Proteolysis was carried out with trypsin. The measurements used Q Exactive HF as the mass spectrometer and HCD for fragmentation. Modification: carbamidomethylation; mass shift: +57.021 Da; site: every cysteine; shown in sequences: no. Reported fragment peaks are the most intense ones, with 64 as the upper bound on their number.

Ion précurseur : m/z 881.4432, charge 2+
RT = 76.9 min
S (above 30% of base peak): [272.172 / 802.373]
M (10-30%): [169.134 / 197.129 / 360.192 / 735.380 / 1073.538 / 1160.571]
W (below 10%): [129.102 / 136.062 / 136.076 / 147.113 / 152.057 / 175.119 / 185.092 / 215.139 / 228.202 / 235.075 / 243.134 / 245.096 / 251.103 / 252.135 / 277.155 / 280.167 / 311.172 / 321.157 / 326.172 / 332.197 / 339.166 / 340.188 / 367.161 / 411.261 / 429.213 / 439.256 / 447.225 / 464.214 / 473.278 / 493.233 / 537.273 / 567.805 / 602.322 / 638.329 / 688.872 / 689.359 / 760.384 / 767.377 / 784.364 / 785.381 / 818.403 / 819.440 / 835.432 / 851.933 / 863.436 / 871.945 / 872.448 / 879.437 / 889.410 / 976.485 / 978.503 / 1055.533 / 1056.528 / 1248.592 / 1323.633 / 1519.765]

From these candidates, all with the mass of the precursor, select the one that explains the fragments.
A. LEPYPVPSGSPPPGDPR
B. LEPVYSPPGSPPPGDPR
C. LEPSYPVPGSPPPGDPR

(B)

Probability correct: 0.99
Matched peaks: 175.119 = y1; 272.172 = y2; 638.329 = y6; 735.380 = y7; 879.437 = y9; 976.485 = y10; 1073.538 = y11; 537.273 = y11²⁺; 1160.571 = y12; 1323.633 = y13; 1519.765 = y15; 760.384 = y15²⁺; 243.134 = b2; 340.188 = b3; 439.256 = b4; 602.322 = b5; 1055.533 = y11-H2O; 215.139 = a2; 411.261 = a4; 169.134 = int. PV-CO; 185.092 = int. SP; 197.129 = int. PV; 251.103 = int. YS; 252.135 = int. PPG; 326.172 = int. EPV; 339.166 = int. SPPG; 360.192 = int. PVY; 367.161 = int. PPGD; 447.225 = int. PVYS; 464.214 = int. PPPGD; 136.076 = Imm-Y